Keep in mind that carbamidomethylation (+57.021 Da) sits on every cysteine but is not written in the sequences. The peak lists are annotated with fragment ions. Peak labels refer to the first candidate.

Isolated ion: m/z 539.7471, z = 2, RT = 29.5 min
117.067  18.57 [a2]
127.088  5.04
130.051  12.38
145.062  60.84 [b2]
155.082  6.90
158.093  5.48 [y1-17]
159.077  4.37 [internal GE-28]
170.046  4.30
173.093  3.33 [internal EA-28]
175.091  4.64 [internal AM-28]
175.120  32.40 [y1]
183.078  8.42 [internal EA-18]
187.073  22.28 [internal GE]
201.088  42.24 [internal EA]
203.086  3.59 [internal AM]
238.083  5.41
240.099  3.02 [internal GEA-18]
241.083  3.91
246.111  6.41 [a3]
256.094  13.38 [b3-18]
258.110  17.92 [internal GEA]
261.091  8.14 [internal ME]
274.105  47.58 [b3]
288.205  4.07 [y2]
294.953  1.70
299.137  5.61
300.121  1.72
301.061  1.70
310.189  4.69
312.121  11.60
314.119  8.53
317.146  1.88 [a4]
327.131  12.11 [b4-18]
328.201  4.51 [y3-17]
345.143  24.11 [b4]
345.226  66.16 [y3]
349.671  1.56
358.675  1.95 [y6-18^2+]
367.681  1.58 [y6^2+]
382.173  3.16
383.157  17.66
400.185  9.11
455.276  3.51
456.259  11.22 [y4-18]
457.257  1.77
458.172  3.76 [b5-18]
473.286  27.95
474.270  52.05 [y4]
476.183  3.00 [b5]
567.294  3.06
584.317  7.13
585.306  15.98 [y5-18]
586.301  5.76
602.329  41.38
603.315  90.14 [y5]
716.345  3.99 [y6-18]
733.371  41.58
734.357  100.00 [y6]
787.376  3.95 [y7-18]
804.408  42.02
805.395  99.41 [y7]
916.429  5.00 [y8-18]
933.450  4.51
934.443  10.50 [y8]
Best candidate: SGEAMEQ[+0.9840]GLR
Est. probability: 0.85
Alternatives: SGEAMEQGLR as its M+1 isotope (0.15)
The extra dalton could be deamidation or an isotope peak.
PTMs: deamidation on Q7
Molecular formula: C42H71N13O18S
Precursor mass error: +3.3 ppm
Matched intensity: 74%
Backbone bonds with an ion: 8 of 9

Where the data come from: Sample: Homo sapiens. Protease for the digest: trypsin. Fragmentation = HCD.